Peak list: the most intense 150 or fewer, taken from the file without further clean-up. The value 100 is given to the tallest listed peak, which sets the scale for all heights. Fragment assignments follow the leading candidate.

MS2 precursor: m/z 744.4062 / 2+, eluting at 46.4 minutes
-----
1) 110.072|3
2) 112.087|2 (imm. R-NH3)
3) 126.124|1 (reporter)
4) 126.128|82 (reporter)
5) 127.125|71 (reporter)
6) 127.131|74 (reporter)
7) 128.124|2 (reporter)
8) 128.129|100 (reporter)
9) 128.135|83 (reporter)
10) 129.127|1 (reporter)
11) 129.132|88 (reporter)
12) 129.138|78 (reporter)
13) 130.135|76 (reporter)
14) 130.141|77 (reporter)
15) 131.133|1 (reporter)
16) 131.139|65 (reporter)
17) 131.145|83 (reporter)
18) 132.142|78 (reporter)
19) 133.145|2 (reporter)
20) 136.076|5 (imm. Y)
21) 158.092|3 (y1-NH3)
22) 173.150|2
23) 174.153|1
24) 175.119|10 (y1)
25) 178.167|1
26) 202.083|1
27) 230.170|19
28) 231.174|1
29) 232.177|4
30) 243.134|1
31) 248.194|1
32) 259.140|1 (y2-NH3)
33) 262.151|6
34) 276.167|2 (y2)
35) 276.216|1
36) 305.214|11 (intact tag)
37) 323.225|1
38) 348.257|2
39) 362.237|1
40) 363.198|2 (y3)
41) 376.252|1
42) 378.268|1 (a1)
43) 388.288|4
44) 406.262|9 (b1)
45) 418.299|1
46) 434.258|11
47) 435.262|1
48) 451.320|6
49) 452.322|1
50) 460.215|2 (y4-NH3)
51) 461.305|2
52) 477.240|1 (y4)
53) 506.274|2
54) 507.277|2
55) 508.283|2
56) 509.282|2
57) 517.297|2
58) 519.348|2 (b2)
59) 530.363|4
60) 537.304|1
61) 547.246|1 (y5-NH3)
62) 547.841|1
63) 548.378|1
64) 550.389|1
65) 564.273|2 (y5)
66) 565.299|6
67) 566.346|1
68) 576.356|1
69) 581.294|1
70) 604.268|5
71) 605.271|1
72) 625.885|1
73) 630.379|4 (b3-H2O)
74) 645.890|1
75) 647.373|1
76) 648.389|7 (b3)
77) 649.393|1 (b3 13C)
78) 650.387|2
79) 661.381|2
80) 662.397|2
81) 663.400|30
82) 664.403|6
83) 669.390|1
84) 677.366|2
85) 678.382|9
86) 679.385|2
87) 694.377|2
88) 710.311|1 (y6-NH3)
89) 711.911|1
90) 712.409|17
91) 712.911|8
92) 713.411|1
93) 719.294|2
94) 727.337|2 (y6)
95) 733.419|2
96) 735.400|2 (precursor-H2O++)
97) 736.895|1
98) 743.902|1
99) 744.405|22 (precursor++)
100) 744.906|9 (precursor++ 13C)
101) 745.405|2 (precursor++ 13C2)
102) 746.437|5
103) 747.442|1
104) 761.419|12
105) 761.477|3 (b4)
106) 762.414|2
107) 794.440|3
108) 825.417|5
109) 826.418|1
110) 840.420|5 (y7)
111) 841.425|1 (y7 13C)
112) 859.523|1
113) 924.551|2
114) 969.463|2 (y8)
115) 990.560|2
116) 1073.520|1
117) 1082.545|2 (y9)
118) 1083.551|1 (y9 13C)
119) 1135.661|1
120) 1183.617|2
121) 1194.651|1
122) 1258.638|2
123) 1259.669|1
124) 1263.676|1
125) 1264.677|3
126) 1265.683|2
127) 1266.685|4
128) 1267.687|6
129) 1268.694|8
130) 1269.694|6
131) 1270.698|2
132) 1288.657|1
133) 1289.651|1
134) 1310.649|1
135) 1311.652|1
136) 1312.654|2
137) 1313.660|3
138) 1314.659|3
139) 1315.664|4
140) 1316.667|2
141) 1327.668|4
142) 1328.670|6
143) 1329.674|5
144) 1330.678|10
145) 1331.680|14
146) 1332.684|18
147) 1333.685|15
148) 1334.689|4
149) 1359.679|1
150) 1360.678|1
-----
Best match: (tmtpro)-TIEIYSNSTR
Confidence in the match: very strong, 99%
Not ruled out: none
Modifications: a TMTpro tag on the N-terminus; Precursor mass error: +1.8 ppm; Bonds covered: 9 of 9; Protein: Replication factor C subunit 2 (RFC2, Q9CAM7); Position in protein: 136-145; Protein's organism: Arabidopsis thaliana; Measured neutral mass: 1486.798 Da; Order taken from the database: none

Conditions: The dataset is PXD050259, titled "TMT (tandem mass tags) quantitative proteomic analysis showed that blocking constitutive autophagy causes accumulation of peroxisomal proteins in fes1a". Taxon: Arabidopsis thaliana. Sample conditions: material: seedlings; medium: MS solid medium. The sample was digested using trypsin. How were the spectra acquired? On Q Exactive HF, using HCD.